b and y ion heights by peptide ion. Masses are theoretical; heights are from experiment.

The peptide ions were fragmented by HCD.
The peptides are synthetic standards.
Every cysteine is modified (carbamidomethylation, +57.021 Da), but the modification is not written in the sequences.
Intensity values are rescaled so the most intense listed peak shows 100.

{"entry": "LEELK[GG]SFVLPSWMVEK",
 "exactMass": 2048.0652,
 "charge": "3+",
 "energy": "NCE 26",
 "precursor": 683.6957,
 "ms2": {"147.11": [2, "y1"], "243.13": [12, "b2"], "372.18": [6, "b3"], "375.22": [1, "y3"], "438.72": [43, "y7++"], "481.25": [2, "b7++"], "485.26": [6, "b4"], "495.26": [13, "y8++"], "506.26": [2, "y4"], "530.79": [8, "b8++"], "587.33": [4, "b9++"], "679.37": [1, "b11++"], "692.34": [3, "y5"], "727.40": [5, "b5"], "779.38": [6, "y6"], "782.91": [2, "y12++"], "814.43": [2, "b6"], "839.46": [2, "y13++"], "876.43": [100, "y7"], "903.98": [5, "y14++"], "961.50": [8, "b7"], "968.50": [3, "y15++"], "989.51": [15, "y8"], "1060.57": [27, "b8"], "1088.58": [7, "y9"], "1173.65": [10, "b9"], "1235.65": [2, "y10"], "1322.68": [3, "y11"]}}

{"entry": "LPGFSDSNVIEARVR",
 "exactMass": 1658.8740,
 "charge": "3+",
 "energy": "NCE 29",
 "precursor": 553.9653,
 "ms2": {"175.12": [3, "y1"], "211.14": [6, "b2"], "251.17": [3, "y4++"], "268.17": [2, "b3"], "501.33": [2, "y4"], "522.30": [18, "y9++"], "579.81": [8, "y10++"], "623.33": [30, "y11++"], "630.37": [2, "y5"], "696.87": [24, "y12++"], "725.38": [100, "y13++"], "773.90": [39, "y14++"]}}

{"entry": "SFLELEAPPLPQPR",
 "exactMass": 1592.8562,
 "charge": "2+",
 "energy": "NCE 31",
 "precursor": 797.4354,
 "ms2": {"235.11": [12, "b2"], "272.17": [5, "y2"], "348.19": [9, "b3"], "402.74": [6, "y7++"], "477.23": [9, "b4"], "497.28": [11, "y4"], "590.32": [3, "b5"], "707.42": [6, "y6"], "719.36": [3, "b6"], "790.40": [2, "b7"], "804.47": [100, "y7"], "875.51": [27, "y8"], "1004.55": [21, "y9"], "1117.64": [11, "y10"], "1246.68": [5, "y11"]}}

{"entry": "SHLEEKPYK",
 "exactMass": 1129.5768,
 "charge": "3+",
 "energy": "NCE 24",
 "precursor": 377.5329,
 "ms2": {"147.11": [28, "y1"], "204.12": [31, "y3++"], "225.10": [81, "b2"], "268.17": [27, "y4++"], "310.18": [20, "y2"], "332.69": [22, "y5++"], "338.18": [35, "b3"], "397.21": [5, "y6++"], "407.23": [100, "y3"], "411.21": [6, "b7++"], "453.75": [58, "y7++"], "467.22": [50, "b4"], "492.74": [20, "b8++"], "522.28": [22, "y8++"], "535.32": [5, "y4"], "596.27": [36, "b5"], "664.37": [14, "y5"], "724.36": [7, "b6"], "793.41": [12, "y6"]}}

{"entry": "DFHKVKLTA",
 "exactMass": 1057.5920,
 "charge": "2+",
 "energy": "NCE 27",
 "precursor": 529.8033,
 "ms2": {"191.10": [36, "y2"], "263.10": [4, "b2"], "304.19": [7, "y3"], "378.21": [2, "b6++"], "398.76": [100, "y7++"], "400.16": [29, "b3"], "432.28": [10, "y4"], "434.76": [21, "b7++"], "472.29": [46, "y8++"], "485.28": [70, "b8++"], "528.26": [16, "b4"], "531.35": [18, "y5"], "627.32": [15, "b5"], "659.45": [29, "y6"], "755.42": [8, "b6"], "796.50": [10, "y7"], "868.50": [16, "b7"]}}

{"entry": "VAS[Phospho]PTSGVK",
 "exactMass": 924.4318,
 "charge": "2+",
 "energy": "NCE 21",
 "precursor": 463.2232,
 "ms2": {"147.11": [10, "y1"], "171.11": [55, "b2"], "294.67": [1, "y6++"], "303.20": [4, "y3"], "338.11": [40, "b3"], "378.17": [4, "y7++"], "390.23": [5, "y4"], "413.69": [35, "y8++"], "491.28": [6, "y5"], "588.34": [73, "y6"], "755.33": [100, "y7"], "826.37": [59, "y8"]}}

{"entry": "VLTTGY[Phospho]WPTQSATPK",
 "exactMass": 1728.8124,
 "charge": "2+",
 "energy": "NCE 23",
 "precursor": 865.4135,
 "ms2": {"147.11": [4, "y1"], "213.16": [27, "b2"], "244.17": [28, "y2"], "314.21": [14, "b3"], "345.21": [14, "y3"], "415.26": [3, "b4"], "472.28": [3, "b5"], "503.28": [16, "y5"], "631.34": [5, "y6"], "658.29": [11, "y11++"], "708.81": [43, "y12++"], "715.31": [25, "b6"], "759.34": [100, "y13++"], "815.88": [15, "y14++"], "829.44": [96, "y8"], "901.39": [25, "b7"], "1015.52": [63, "y9"], "1227.54": [12, "b10"], "1258.55": [24, "y10"], "1315.57": [46, "y11"], "1416.62": [24, "y12"], "1486.66": [5, "b13"]}}

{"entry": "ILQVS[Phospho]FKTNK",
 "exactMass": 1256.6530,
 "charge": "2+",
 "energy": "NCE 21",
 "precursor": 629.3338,
 "ms2": {"147.11": [21, "y1"], "227.18": [63, "b2"], "261.16": [13, "y2"], "355.23": [100, "b3"], "362.20": [33, "y3"], "454.30": [24, "b4"], "490.30": [17, "y4"], "516.25": [75, "y8++"], "572.79": [92, "y9++"], "637.37": [24, "y5"], "804.37": [62, "y6"], "896.46": [12, "b7"], "903.43": [90, "y7"], "1031.49": [37, "y8"], "1111.55": [25, "b9"], "1144.58": [9, "y9"]}}

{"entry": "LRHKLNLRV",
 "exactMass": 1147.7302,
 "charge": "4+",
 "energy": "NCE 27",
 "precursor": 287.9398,
 "ms2": {"118.09": [9, "y1"], "204.13": [13, "b3++"], "254.83": [4, "b6+++"], "268.18": [47, "b4++"], "270.19": [24, "b2"], "274.19": [100, "y2"], "293.86": [10, "y7+++"], "324.72": [34, "b5++"], "344.56": [16, "b8+++"], "345.89": [15, "y8+++"], "371.75": [5, "y6++"], "381.74": [10, "b6++"], "387.27": [58, "y3"], "407.25": [29, "b3"], "438.28": [4, "b7++"], "440.28": [5, "y7++"], "501.31": [15, "y4"], "518.33": [4, "y8++"], "535.35": [26, "b4"], "614.40": [14, "y5"], "648.43": [18, "b5"], "742.49": [3, "y6"]}}

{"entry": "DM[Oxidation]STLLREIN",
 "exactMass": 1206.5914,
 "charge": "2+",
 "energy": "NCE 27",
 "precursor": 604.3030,
 "ms2": {"133.06": [64, "y1"], "246.14": [11, "y2"], "263.07": [72, "b2"], "350.10": [18, "b3"], "375.19": [3, "y3"], "417.21": [6, "b7++"], "451.15": [8, "b4"], "481.73": [46, "b8++"], "531.29": [45, "y4"], "538.28": [8, "b9++"], "564.23": [4, "b5"], "644.37": [54, "y5"], "677.32": [3, "b6"], "757.46": [40, "y6"], "833.42": [8, "b7"], "858.50": [37, "y7"], "945.54": [100, "y8"], "962.46": [42, "b8"], "1075.55": [33, "b9"]}}

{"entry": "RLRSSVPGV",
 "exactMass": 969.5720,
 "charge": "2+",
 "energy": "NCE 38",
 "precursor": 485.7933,
 "ms2": {"118.09": [3, "y1"], "175.11": [5, "y2"], "257.17": [6, "b4++"], "270.19": [1, "b2"], "272.16": [100, "y3"], "300.68": [28, "b5++"], "350.22": [16, "b6++"], "371.23": [2, "y4"], "398.74": [7, "b7++"], "407.74": [2, "y8++"], "426.29": [3, "b3"], "427.25": [13, "b8++"], "513.33": [2, "b4"], "600.36": [5, "b5"], "699.43": [11, "b6"], "701.39": [2, "y7"], "814.48": [5, "y8"], "853.50": [1, "b8"]}}

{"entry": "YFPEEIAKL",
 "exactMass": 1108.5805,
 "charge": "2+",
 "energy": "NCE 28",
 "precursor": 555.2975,
 "ms2": {"132.10": [2, "y1"], "260.20": [4, "y2"], "311.14": [17, "b2"], "331.23": [3, "y3"], "400.23": [79, "y7++"], "444.32": [3, "y4"], "473.77": [5, "y8++"], "573.36": [6, "y5"], "702.40": [5, "y6"], "799.46": [100, "y7"], "946.52": [3, "y8"]}}